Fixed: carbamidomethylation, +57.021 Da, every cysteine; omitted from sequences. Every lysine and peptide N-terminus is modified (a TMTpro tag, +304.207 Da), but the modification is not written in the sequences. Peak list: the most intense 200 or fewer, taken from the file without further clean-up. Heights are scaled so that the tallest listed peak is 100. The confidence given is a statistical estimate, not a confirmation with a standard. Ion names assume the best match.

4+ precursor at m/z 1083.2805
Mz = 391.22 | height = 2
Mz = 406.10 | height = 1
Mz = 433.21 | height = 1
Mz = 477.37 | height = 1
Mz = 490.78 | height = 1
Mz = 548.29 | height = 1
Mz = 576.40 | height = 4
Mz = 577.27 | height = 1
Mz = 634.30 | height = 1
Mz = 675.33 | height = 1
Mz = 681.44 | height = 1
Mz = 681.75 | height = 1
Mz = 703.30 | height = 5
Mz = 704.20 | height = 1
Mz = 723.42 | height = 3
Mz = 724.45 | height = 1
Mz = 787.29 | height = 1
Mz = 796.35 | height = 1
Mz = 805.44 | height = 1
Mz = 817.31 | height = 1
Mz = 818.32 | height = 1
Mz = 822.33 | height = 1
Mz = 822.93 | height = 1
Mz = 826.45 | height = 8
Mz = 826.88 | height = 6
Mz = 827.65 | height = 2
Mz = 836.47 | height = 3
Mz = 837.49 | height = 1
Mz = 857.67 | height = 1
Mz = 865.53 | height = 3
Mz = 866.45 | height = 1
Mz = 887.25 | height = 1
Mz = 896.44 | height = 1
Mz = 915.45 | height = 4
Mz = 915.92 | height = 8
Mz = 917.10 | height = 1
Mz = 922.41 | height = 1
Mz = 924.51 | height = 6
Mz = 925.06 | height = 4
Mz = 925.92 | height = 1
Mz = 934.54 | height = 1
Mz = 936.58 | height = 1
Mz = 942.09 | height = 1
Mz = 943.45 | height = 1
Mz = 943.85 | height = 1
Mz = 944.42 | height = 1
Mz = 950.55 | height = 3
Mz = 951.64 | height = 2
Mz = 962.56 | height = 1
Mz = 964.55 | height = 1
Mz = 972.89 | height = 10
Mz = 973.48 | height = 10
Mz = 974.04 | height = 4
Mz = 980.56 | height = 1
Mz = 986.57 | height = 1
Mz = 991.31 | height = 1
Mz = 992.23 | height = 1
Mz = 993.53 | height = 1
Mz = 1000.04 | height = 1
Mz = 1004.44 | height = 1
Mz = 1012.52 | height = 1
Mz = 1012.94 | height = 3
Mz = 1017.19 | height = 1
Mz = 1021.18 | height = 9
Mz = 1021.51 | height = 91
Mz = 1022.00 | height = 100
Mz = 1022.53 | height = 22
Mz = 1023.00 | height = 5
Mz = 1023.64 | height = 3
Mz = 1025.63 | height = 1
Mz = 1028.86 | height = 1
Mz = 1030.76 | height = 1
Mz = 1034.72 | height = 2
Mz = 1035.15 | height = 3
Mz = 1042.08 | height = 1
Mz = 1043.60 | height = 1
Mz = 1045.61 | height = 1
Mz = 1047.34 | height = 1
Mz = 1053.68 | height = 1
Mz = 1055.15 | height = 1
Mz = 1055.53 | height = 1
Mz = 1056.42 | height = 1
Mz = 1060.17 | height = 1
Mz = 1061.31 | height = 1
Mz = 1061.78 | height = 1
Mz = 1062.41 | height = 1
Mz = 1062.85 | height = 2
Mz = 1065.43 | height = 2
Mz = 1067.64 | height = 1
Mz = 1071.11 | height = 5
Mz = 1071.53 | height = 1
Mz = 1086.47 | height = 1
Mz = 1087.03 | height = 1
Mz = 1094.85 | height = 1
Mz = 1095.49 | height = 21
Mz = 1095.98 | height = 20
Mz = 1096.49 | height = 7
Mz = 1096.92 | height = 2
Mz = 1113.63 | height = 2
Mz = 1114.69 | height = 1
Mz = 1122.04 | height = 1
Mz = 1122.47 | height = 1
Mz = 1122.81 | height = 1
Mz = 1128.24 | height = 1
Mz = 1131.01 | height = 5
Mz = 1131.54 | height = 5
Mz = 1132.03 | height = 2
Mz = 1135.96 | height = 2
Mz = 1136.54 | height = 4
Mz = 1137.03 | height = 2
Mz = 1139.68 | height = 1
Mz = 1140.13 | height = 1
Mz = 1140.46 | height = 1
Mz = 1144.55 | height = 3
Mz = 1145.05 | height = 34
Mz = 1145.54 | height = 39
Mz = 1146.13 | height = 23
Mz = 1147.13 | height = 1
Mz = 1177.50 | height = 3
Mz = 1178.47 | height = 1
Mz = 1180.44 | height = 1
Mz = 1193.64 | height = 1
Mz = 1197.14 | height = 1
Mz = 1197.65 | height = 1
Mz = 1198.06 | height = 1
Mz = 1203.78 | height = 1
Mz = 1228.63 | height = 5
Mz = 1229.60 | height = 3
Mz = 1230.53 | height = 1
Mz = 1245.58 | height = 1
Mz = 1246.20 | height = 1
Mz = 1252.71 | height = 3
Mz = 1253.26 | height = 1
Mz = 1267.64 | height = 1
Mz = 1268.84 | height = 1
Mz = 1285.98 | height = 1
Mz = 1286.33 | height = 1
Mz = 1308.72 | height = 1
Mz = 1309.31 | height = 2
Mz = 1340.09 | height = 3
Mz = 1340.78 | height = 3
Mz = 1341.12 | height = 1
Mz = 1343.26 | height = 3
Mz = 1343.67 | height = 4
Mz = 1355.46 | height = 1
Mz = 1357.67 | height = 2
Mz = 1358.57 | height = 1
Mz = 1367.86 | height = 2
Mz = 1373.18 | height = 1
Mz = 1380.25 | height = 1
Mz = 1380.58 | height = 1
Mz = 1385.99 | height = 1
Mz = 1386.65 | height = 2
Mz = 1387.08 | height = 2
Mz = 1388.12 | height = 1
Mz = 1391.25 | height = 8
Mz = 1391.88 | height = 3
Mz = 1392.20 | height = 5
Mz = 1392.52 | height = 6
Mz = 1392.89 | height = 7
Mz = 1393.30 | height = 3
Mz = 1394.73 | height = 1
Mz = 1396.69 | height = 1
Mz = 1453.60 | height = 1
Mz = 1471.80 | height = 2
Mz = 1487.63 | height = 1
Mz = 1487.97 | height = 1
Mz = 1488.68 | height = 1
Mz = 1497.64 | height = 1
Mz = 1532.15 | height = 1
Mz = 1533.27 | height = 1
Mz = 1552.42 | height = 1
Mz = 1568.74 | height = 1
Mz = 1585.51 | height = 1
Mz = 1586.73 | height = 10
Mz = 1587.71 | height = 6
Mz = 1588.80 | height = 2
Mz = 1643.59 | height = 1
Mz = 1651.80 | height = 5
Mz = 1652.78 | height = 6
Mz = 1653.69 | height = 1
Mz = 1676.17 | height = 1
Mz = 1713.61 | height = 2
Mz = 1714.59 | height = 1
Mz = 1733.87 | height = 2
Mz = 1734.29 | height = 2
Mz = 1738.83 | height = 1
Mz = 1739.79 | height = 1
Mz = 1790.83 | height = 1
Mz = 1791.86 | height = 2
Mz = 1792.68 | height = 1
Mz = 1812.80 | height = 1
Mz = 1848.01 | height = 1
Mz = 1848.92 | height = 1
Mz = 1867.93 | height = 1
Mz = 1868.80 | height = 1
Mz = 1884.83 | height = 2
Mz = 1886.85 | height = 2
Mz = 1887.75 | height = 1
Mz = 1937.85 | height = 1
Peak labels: 576.40 is b3, 577.27 is b3 isotope, 723.42 is b4, 724.45 is b4 isotope, 826.45 is y12^2+, 836.47 is b5, 837.49 is b5 isotope, 865.53 is y4, 866.45 is y4 isotope, 924.51 is y14^2+, 950.55 is b6, 951.64 is b6 isotope, 973.48 is y15^2+, 1022.00 is y16^2+, 1071.11 is y17^2+, 1095.98 is b16^2+, 1145.54 is b17^2+, 1228.63 is b8, 1229.60 is b8 isotope, 1340.09 is b21^2+, 1357.67 is b9, 1358.57 is b9 isotope, 1586.73 is b11, 1587.71 is b11 isotope, 1651.80 is y12, 1652.78 is y12 isotope
Candidate sequences:
#1 TAVFINYDENDGFFDHVPPPVPGTESAEDKEER (confidence 0.99)
Molecular formula: C181[13C]14H287N43[15N]4O64 | Calculated mass: 4329.0999 Da | Bond coverage: 13 of 32 | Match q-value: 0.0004 | From protein: phospholipase C (KY5_5660, A0A291QGJ5) | Protein positions: 379-411 | Protein's organism: Streptomyces formicae | Measured neutral mass: 4329.093 Da

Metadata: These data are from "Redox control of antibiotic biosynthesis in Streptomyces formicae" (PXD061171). Sample organism: Streptomyces formicae. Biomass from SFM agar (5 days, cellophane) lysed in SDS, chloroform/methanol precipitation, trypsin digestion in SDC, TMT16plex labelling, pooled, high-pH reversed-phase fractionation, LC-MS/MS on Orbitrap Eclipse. The enzyme used for digestion was trypsin. MS/MS on Orbitrap Eclipse, fragmentation by CID. Fragment tolerance: 0.5 m/z.